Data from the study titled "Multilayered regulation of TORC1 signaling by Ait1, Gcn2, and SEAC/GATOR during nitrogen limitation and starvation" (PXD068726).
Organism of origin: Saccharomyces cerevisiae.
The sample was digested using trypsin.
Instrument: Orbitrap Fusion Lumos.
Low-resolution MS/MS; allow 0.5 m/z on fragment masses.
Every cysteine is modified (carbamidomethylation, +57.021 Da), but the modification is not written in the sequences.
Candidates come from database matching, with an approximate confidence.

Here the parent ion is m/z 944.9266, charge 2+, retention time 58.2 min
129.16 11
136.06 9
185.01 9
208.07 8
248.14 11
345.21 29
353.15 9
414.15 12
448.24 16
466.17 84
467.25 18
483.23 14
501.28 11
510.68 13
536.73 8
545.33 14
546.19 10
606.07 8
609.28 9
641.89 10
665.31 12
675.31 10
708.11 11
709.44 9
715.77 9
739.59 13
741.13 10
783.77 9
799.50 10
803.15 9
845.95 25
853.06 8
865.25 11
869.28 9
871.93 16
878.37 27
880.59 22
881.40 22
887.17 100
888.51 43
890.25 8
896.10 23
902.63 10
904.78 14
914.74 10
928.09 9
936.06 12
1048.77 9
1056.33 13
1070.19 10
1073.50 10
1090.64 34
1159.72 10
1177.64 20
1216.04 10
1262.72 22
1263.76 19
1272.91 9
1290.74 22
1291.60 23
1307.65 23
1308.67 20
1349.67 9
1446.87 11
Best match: RSSTINNDSDSLSS(+79.97)PTK
How sure: 0.85
Close rivals: RSSTINNDSDSLS(+79.97)SPTK 0.10
Positional isomers that this scan does not fully resolve.
Formula: C71H122N23O35P | Monoisotopic mass: 1887.8211 Da | Mass error: +9.3 ppm | Explained intensity: 27% | Source protein: Protein SSD1 (SSD1, P24276) | Residues: 479-495 | Organism: Saccharomyces cerevisiae | Observed mass: 1887.839 Da | Residues the ladder does not order: R1-I5, N6-D8, S9-D10, S13-S14, T16-K17
Matched peaks, taking the likeliest candidate:
129.16 11 a1 or y1-H2O
136.06 9 unassigned
185.01 9 unassigned
208.07 8 unassigned
248.14 11 y2
345.21 29 y3
353.15 9 unassigned
414.15 12 y4-H3PO4 or b4-H2O
448.24 16 unassigned
466.17 84 unassigned
467.25 18 unassigned
483.23 14 unassigned
501.28 11 y5-H3PO4 or y9^2
510.68 13 unassigned
536.73 8 unassigned
545.33 14 b5
546.19 10 unassigned
606.07 8 unassigned
609.28 9 unassigned
641.89 10 unassigned
665.31 12 unassigned
675.31 10 unassigned
708.11 11 unassigned
709.44 9 unassigned
715.77 9 unassigned
739.59 13 unassigned
741.13 10 unassigned
783.77 9 unassigned
799.50 10 y7
803.15 9 unassigned
845.95 25 unassigned
853.06 8 unassigned
865.25 11 unassigned
869.28 9 unassigned
871.93 16 unassigned
878.37 27 unassigned
880.59 22 unassigned
881.40 22 unassigned
887.17 100 unassigned
888.51 43 b8
890.25 8 unassigned
896.10 23 p-H3PO4^2
902.63 10 unassigned
904.78 14 unassigned
914.74 10 unassigned
928.09 9 unassigned
936.06 12 p-H2O^2
1048.77 9 unassigned
1056.33 13 unassigned
1070.19 10 unassigned
1073.50 10 b10-NH3
1090.64 34 b10
1159.72 10 b11-H2O
1177.64 20 b11
1216.04 10 unassigned
1262.72 22 unassigned
1263.76 19 unassigned
1272.91 9 unassigned
1290.74 22 b12
1291.60 23 unassigned
1307.65 23 unassigned
1308.67 20 unassigned
1349.67 9 unassigned
1446.87 11 b14-H3PO4